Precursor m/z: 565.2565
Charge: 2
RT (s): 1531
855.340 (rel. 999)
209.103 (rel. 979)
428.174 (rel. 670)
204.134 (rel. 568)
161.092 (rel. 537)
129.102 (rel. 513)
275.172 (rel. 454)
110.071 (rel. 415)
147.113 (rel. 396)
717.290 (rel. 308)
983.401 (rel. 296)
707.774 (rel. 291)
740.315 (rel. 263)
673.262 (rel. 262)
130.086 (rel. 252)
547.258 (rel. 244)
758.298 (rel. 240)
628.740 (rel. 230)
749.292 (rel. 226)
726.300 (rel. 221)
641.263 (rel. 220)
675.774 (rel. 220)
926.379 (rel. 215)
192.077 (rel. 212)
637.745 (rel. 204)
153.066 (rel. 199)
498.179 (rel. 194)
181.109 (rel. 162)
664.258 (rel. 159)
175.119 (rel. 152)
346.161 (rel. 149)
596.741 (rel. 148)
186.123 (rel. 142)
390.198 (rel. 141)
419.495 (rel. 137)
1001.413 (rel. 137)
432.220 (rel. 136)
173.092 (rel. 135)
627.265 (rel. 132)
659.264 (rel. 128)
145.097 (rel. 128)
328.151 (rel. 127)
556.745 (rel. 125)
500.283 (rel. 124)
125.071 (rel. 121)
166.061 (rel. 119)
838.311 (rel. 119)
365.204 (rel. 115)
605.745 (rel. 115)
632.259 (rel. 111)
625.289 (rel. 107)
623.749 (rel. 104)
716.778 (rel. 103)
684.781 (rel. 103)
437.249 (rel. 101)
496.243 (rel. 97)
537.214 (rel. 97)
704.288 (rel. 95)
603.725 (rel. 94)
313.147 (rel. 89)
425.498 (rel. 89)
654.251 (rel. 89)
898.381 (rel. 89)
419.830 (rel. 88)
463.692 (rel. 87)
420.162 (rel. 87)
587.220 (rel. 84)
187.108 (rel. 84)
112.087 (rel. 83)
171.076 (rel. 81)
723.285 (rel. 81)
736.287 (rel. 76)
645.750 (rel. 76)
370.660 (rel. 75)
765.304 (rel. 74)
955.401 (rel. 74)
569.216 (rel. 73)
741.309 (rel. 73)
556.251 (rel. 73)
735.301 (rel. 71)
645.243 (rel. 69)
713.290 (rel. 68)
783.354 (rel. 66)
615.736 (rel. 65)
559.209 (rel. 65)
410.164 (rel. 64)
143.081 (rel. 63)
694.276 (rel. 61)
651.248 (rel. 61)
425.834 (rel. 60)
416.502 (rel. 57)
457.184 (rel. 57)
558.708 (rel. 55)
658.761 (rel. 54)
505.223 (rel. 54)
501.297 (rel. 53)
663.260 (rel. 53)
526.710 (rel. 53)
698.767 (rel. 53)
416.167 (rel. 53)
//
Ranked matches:
* RAHMEDDAGK (0.99)
Mass error: +0.2 ppm | Intensity explained: 40% | Cleavages seen: 7 of 9 | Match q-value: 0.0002 | Specificity: one end was not made by the enzyme
Annotation:
147.113: y1
204.134: y2
275.172: y3
390.198: y4
505.223: y5
765.304: y7
365.204: b3
496.243: b4
625.289: b5
313.147: b5²⁺
740.315: b6
370.660: b6²⁺
855.340: b7
428.174: b7²⁺
926.379: b8
463.692: b8²⁺
983.401: b9
129.102: y1-H2O
130.086: y1-NH3
186.123: y2-H2O
187.108: y2-NH3
955.401: y9-H2O
723.285: b6-NH3
838.311: b7-NH3
898.381: a8
556.251: precursor-H2O²⁺
556.745: precursor-NH3²⁺
110.071: immonium H
112.087: immonium R-NH3

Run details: Digested with trypsin. Precursors were fragmented using HCD; instrument: Orbitrap Exploris 480.